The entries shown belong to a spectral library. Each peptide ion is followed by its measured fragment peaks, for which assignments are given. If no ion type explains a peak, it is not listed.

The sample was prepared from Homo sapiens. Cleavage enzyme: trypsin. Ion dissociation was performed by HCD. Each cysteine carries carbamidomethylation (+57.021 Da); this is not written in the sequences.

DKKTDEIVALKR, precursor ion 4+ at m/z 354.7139
175.120 50 y1
208.654 10 y3^2+
215.141 10 int EI-CO
217.084 7 int TD
226.120 9 b2-H2O
228.628 5 b4-NH3^2+
243.136 7 int EI
244.173 21 y4^2+
245.079 11 int DE
286.189 10 y2-NH3
293.708 35 y5^2+
294.655 15 b5^2+
303.216 74 y2
325.956 16 y11^4+
326.206 8 y11^4+ isotope
345.178 7 int KTD
346.128 4 int TDE
350.211 28 parent-H2O^4+
350.251 16 y6^2+
350.459 42 parent-NH3^4+
358.163 5 int DEI
359.175 7 b6^2+
391.575 13 y10^3+
405.765 21 y7-H2O^2+
406.714 5 b7-H2O^2+
414.772 10 y7^2+
415.720 17 b7^2+
416.301 70 y3
434.274 6 y11^3+
465.254 9 b8^2+
470.313 5 y4-NH3
472.284 11 y8^2+
473.275 5 b4
487.339 100 y4
522.809 7 y9^2+
586.408 47 y5
699.491 7 y6
717.344 13 b6
812.425 5 b7-H2O
830.432 13 b7
Estimated probability: 99%

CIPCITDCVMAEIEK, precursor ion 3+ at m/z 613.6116
102.056 14 imm(E)
104.053 24 imm(M)
129.103 24 y1-H2O
133.043 34 a1
147.113 18 y1
246.127 99 a2
258.145 10 y2-H2O
274.122 26 b2
276.155 12 y2
332.127 22 int MAE
371.175 35 b3
389.240 18 y3
472.226 14 int PCIT
518.285 16 y4
531.206 24 b4
587.247 32 int PCITD
589.319 39 y5
644.288 20 b5
720.359 100 y6
819.433 28 y7
1094.486 16 y9
Estimated probability: 99%

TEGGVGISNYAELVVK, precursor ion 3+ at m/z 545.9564
102.055 8 imm(E)
129.102 35 y1-H2O
130.086 26 y1-NH3
136.076 100 imm(Y)
147.113 57 y1
173.092 4 int AE-CO
173.128 7 y3^2+
201.087 5 int AE
201.123 12 int IS
202.083 13 int SN
203.102 27 a2
213.087 11 b2-H2O
231.097 15 b2
243.134 6 int EL
246.181 25 y2
314.170 8 int AEL
345.248 8 y3
364.151 5 int YAE
413.239 7 int AELV
416.211 4 a5
444.209 5 b5
458.332 12 y4
483.220 30 b6-H2O
559.319 5 y10-H2O^2+
587.377 23 y5
658.412 41 y6
821.476 12 y7
935.516 5 y8
1005.523 6 y9-NH3
1022.551 4 y9
Estimated probability: 99%

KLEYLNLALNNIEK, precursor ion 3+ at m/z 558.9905
129.103 13 y1-H2O
130.088 6 y1-NH3
136.077 7 imm(Y)
147.114 9 y1
157.135 10 int LA-CO
185.130 5 int LA
200.141 9 int LN-CO
215.140 3 int LE-CO
228.136 23 int LN
229.095 12 int NN
242.189 3 b2
243.135 3 int LE
249.161 3 int YL-CO
258.147 10 y2-H2O
276.158 14 y2
277.157 6 int YL
342.180 22 int LNN
353.220 3 b3-H2O
365.711 6 y6^2+
371.233 11 b3
381.215 7 b6^2+
389.243 10 y3
391.202 5 int YLN
406.199 6 int LEY
413.218 6 int ALNN
437.759 5 b7^2+
455.264 4 int LNNI
471.225 5 int NNIE
486.261 4 y4-NH3
503.287 16 y4
506.301 3 a4
520.244 3 int EYLN
534.297 31 b4
600.303 9 y5-NH3
617.330 53 y5
647.382 25 b5
713.391 5 y6-NH3
730.416 100 y6
744.400 34 b6-NH3
761.425 64 b6
801.452 56 y7
846.514 3 a7
857.486 7 b7-NH3
874.510 28 b7
914.536 9 y8
928.515 10 b8-NH3
945.544 10 b8
Estimated probability: 99%

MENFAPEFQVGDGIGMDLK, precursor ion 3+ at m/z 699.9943
101.071 12 imm(Q)
102.055 5 imm(E)
104.053 10 imm(M)
120.081 100 imm(F)
129.102 6 y1-H2O
130.086 4 y1-NH3
147.113 7 y1
199.108 8 int PE-CO
227.103 18 int PE
233.095 7 a2
260.197 8 y2
261.091 10 b2
262.119 5 int NF
276.134 14 int FQ
304.096 5 int GMD
333.156 7 int NFA
374.173 7 int PEF
375.133 11 b3
375.225 4 y3
462.196 5 int ENFA
494.205 6 a4
502.230 20 int PEFQ
522.202 8 b4
563.286 17 y5
565.247 4 a5
576.211 5 b5-NH3
593.239 26 b5
601.297 4 int PEFQV
733.392 13 y7
819.332 17 b7
848.417 9 y8
905.440 41 y9
1004.509 17 y10
1094.460 5 b9
Estimated probability: 99%